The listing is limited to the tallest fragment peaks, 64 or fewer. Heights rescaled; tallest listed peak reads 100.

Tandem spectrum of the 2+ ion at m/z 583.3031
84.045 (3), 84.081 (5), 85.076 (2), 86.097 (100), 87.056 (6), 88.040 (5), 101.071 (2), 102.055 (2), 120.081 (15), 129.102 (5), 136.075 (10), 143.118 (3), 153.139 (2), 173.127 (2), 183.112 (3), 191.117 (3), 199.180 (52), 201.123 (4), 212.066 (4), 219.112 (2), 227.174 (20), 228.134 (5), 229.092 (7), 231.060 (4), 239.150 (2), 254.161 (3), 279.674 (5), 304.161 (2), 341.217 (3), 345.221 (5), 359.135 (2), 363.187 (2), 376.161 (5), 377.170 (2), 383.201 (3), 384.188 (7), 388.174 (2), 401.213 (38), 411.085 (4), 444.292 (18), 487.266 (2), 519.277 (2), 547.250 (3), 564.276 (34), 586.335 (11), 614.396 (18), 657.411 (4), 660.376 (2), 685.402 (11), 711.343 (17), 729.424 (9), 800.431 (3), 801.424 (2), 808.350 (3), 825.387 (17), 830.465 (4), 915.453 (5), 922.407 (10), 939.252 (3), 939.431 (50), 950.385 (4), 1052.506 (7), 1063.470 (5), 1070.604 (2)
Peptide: LLNNFYPRE (almost certain)
PTMs: none
Calculated monoisotopic mass: 1164.5928 Da
Precursor mass error: -1.0 ppm
Bond coverage: 7 of 8
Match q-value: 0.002
Order not shown by the fragments: R8-E9
Peaks accounted for:
* 304.161 = y2
* 401.213 = y3
* 564.276 = y4
* 711.343 = y5
* 825.387 = y6
* 939.431 = y7
* 1052.506 = y8
* 227.174 = b2
* 341.217 = b3
* 383.201 = y3-H2O
* 384.188 = y3-NH3
* 547.250 = y4-NH3
* 922.407 = y7-NH3
* 199.180 = a2
* 228.134 = int LN
* 229.092 = int NN
* 254.161 = int PR
* 376.161 = int NNF
* 84.045 = immonium E-H2O
* 86.097 = immonium L/I
* 87.056 = immonium N
* 102.055 = immonium E
* 120.081 = immonium F
* 136.075 = immonium Y

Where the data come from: Sample: Homo sapiens. Immunopeptidomes of renal cell carcinoma tumours from 13 patients were profiled to find tumour-specific HLA class I ligands and neoantigens. Patient exome sequencing gave personalised protein databases. Peptides were identified by database search and de novo sequencing, and each tumour's peptides were fractionated and run as a fraction series. Sample conditions: material: kidney tumour tissue; clinical group: renal cell carcinoma; extract: HLA class I immunopeptides (W6/32 immunoprecipitation); fraction: 3. No digest: the peptides were measured without adding a protease. Mass spectrometer used: Q Exactive HF.